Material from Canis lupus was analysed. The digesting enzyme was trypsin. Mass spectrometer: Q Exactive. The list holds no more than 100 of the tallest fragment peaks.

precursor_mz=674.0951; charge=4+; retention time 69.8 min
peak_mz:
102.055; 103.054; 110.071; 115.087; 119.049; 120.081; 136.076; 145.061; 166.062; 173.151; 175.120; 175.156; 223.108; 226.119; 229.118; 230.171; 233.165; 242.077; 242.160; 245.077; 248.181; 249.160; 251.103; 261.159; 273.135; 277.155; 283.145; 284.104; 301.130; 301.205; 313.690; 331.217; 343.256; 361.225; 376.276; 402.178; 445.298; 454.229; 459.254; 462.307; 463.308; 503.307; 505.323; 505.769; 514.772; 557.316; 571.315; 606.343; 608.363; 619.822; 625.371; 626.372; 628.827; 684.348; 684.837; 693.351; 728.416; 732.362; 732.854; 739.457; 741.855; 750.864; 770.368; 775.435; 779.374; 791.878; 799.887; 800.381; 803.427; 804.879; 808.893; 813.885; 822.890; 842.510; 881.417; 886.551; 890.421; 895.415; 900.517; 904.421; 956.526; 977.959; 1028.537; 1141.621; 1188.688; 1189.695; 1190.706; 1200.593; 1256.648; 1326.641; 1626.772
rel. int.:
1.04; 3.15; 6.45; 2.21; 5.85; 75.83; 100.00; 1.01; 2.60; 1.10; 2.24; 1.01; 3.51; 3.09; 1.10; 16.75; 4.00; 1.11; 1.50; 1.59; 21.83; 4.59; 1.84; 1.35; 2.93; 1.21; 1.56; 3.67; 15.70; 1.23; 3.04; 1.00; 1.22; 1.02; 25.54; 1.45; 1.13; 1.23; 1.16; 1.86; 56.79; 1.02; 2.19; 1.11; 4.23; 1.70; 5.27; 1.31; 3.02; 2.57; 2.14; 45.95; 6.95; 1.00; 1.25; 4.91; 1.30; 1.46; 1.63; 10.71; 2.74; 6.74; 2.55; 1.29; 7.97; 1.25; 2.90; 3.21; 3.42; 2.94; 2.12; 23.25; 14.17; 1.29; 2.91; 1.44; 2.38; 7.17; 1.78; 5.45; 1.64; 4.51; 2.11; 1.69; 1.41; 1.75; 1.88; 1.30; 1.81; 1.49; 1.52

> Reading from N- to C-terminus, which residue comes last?
Lysine (K)

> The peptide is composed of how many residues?
The peptide is 19 residues long.

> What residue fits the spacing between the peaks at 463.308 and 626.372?
A gap of 163.064 fits tyrosine (Y), residue mass 163.063.

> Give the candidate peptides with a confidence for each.
1) (tmt)-YHTTAPQLDEDGSYFLYSK(tmt): near certain, 99%

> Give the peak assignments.
376.276 -> y1 +K(tmt) | 463.308 -> y2 +S | 626.372 -> y3 +Y | 313.690 -> y3(2+) | 739.457 -> y4 +L | 803.427 -> b5 | 1028.537 -> b7 +PQ | 514.772 -> b7(2+) | 1141.621 -> b8 +L | 571.315 -> b8(2+) | 1256.648 -> b9 +D | 628.827 -> b9(2+) | 693.351 -> b10(2+) +E | 750.864 -> b11(2+) +D | 779.374 -> b12(2+) +G | 822.890 -> b13(2+) +S | 904.421 -> b14(2+) +Y | 977.959 -> b15(2+) +F | 445.298 -> y2-H2O | 608.363 -> y3-H2O | 361.225 -> y4-H2O(2+) | 505.769 -> b7-H2O(2+) | 619.822 -> b9-H2O(2+) | 684.348 -> b10-H2O(2+) | 684.837 -> b10-NH3(2+) | 741.855 -> b11-H2O(2+) | 770.368 -> b12-H2O(2+) | 1626.772 -> b13-H2O | 813.885 -> b13-H2O(2+) | 895.415 -> b14-H2O(2+) | 775.435 -> a5 | 145.061 -> int. GS | 223.108 -> int. SY-CO | 226.119 -> int. PQ | 229.118 -> int. LD | 233.165 -> int. FL-CO | 245.077 -> int. DE | 249.160 -> int. LY-CO | 251.103 -> int. SY | 261.159 -> int. FL | 277.155 -> int. LY | 454.229 -> int. PQLD | 102.055 -> imm. E | 110.071 -> imm. H | 120.081 -> imm. F | 136.076 -> imm. Y | 230.171 -> intact tag